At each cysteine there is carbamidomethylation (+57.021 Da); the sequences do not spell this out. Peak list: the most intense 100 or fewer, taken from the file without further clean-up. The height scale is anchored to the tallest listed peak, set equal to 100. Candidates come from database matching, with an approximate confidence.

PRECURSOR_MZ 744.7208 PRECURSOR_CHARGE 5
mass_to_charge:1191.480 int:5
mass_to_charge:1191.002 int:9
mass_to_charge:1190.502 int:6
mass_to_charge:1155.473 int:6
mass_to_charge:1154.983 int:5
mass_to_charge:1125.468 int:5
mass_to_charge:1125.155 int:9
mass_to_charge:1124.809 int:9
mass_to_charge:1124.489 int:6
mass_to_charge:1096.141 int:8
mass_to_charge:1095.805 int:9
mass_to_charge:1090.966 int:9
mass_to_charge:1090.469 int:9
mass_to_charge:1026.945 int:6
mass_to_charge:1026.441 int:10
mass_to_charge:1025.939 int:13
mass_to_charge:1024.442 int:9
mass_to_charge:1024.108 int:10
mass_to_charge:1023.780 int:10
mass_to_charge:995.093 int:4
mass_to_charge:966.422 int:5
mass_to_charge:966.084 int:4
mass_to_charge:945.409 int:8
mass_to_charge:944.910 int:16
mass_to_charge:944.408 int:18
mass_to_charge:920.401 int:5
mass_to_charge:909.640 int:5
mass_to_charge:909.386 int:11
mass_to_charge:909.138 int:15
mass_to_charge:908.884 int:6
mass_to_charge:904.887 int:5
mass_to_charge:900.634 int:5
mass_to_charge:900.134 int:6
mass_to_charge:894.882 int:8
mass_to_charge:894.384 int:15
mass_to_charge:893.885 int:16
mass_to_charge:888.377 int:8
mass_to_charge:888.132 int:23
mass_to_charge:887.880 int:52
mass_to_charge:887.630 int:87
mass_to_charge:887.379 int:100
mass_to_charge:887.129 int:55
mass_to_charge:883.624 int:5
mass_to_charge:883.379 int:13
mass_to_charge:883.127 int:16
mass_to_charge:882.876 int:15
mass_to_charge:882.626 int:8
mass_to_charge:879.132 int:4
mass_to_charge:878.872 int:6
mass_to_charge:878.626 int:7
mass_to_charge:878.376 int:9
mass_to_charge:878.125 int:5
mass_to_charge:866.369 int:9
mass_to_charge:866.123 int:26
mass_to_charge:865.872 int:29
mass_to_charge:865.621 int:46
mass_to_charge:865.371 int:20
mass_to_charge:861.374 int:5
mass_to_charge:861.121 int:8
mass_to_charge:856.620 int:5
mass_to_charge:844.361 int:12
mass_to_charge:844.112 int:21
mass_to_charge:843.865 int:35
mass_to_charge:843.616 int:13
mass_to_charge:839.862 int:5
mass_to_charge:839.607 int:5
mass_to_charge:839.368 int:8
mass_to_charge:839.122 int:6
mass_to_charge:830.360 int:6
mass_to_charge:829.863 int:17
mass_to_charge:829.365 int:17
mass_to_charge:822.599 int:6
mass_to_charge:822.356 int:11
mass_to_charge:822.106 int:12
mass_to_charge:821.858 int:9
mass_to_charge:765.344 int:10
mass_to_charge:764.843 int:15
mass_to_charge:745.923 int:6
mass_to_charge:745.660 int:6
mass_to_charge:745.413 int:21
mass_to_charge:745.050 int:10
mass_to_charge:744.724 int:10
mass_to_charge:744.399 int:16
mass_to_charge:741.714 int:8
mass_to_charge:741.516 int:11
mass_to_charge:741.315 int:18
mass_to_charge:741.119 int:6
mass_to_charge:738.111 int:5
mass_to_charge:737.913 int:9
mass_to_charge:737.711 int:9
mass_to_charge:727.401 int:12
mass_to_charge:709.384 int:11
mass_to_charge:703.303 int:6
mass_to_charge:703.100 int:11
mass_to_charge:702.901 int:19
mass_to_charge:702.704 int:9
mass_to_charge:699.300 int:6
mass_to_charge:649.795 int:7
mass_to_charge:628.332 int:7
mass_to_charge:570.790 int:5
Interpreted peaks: 649.80 (y11^2), 764.84 (y13^2 +TE), 829.37 (y14^2 +E), 893.89 (y15^2 +E), 944.41 (y16^2 +T), 1025.94 (y17^2 +Y), 1090.47 (y18^2 +E), 1154.98 (y19^2 +E), 1190.50 (y20^2 +A), 1023.78 (y26^3), 1124.49 (y29^3 +SSQ), 741.12 (precursor-18^5), 741.32 (precursor-17^5), 741.52 (precursor-17^5+i), 741.71 (precursor-17^5+2i), 765.34 (y13^2+i), 829.86 (y14^2+i), 830.36 (y14^2+2i), 894.38 (y15^2+i), 894.88 (y15^2+2i), 944.91 (y16^2+i), 945.41 (y16^2+2i), 1024.11 (y26^3+i), 1024.44 (y26^3+2i), 1026.44 (y17^2+i), 1026.95 (y17^2+2i), 1090.97 (y18^2+i), 1191.00 (y20^2+i)
Match: SSSSSSQSSHSYKAEEYTEETEEREESTTGFDK, probability 99%
PTMs: none
Chemical formula: C151H227N41O69
Observed mass: 3718.568 Da

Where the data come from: The material is from Homo sapiens. Conditions of this sample: strain: HEK293T; material: cells. Proteins were cut into peptides with trypsin. Fragmented by HCD.